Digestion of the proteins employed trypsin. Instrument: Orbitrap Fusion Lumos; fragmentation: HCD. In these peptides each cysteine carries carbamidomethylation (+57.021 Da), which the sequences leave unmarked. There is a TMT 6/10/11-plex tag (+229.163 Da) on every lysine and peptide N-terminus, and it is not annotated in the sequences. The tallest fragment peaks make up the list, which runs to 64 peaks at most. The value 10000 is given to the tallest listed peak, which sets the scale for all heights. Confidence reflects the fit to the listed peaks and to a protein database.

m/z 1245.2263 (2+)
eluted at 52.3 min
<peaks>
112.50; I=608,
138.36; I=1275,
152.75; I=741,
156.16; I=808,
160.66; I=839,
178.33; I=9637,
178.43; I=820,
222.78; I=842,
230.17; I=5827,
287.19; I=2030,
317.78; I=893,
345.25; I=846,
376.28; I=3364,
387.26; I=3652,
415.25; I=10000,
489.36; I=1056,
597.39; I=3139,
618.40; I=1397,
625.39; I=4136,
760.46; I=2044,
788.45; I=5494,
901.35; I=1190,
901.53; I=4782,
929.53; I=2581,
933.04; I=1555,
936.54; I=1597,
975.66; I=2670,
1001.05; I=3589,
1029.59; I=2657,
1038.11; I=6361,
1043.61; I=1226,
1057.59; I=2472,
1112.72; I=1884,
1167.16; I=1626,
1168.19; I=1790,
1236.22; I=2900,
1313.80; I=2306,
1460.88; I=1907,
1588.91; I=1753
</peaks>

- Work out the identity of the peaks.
  230.17 tag ion | 287.19 b1 | 376.28 y1 | 387.26 a2 | 415.25 b2 | 489.36 y2 | 597.39 a4 | 618.40 y3 | 625.39 b4 | 760.46 a5 | 788.45 b5 | 901.53 b6 | 933.04 y11^2 | 936.54 b12^2 | 975.66 y4 | 1001.05 b13^2 | 1029.59 b7 | 1038.11 y13^2 | 1057.59 b14^2 | 1112.72 y5 | 1236.22 precursor-H2O^2 | 1313.80 y7 | 1460.88 y8 | 1588.91 y9

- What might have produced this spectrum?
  {"GQPIYIQFSNHKELK": 0.99}